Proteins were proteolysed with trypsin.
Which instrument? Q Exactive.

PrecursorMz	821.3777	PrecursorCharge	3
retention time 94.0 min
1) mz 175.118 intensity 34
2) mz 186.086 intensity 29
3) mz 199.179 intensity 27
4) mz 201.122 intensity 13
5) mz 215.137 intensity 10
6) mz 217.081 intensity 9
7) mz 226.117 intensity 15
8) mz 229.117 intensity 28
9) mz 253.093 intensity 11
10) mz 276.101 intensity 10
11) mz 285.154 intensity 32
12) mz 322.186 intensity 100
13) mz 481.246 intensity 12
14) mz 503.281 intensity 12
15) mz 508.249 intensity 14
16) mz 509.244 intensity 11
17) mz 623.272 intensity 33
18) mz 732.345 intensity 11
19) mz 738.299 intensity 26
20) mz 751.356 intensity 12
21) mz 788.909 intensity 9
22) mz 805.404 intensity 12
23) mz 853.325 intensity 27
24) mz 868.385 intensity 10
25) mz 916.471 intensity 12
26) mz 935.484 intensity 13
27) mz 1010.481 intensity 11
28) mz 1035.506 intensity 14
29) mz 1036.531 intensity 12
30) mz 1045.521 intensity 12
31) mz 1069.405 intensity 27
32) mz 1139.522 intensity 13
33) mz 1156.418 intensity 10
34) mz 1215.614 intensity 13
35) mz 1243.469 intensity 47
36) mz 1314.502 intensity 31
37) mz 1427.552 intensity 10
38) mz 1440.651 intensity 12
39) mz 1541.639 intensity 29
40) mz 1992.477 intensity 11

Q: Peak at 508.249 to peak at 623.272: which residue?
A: A residue mass of 115.027, that of aspartate (D), matches the observed gap of 115.023.

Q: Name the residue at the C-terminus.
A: Arginine, R.

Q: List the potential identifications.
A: NAVELISGHNLASSSEDDDADFR, probability 99%

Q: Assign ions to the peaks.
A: 175.12 is y1, 186.09 is b2, 201.12 is int IS, 217.08 is int SE, 229.12 is int VE, 285.15 is b3, 322.19 is y2, 508.25 is y4, 623.27 is y5, 732.35 is b15-17^2, 738.30 is y6, 805.40 is b16^2, 853.33 is y7, 1035.51 is b10, 1069.41 is y9, 1156.42 is y10, 1243.47 is y11, 1314.50 is y12, 1541.64 is y14

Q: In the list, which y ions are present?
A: y1, y2, y4, y5, y6, y7, y9, y10, y11, y12 and y14.

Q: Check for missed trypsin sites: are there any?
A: Zero missed sites.

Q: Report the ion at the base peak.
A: m/z 322.186 is identified as y2, representing the last 2 residues (FR), charge 1+.